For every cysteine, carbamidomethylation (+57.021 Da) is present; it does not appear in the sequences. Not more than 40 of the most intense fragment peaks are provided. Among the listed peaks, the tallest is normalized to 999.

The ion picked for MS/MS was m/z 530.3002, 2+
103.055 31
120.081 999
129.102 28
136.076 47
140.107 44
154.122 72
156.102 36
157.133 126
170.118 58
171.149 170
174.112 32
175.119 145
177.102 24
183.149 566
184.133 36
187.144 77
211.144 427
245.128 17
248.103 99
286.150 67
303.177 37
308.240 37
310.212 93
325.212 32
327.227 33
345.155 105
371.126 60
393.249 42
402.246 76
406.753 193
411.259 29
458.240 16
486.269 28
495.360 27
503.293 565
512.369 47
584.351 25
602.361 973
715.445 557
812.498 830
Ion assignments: 120.081: F immonium, 175.119: y(1), 183.149: PL-CO internal, 211.144: PL internal, 245.128: FP internal, 248.103: b(2), 286.150: y(2)-NH3, 303.177: y(2), 310.212: PLV internal, 345.155: b(3), 402.246: y(3), 406.753: y(7)++, 411.259: PLVT internal, 458.240: b(4), 486.269: y(4)-NH3, 503.293: y(4), 584.351: y(5)-H2O, 602.361: y(5), 715.445: y(6), 812.498: y(7)
Top hit: (+43.01)-GFPLVTVQR
How sure: 85%
Could also be: something unlisted 15%
PTMs: carbamylation on the N-terminus
Calculated mass: 1058.5873 Da
Error: -1.4 ppm
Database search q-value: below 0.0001
Protein: Leucyl-cystinyl aminopeptidase (Lnpep, Q8C129)
Position in protein: 615-623
Precursor neutral mass: 1058.586 Da
Residues the ladder does not order: G1-F2

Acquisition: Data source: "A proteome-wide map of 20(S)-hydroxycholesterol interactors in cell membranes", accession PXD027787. The specimen is from Mus musculus. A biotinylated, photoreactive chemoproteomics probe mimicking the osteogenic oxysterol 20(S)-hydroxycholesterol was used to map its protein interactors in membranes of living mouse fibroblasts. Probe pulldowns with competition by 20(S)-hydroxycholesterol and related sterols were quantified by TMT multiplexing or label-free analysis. The sample: strain: NIH3T3; material: cell lysate; extract: biotinylated 20(S)-hydroxycholesterol probe pulldown. Protein digestion was performed with trypsin. The peptide ions were fragmented by HCD.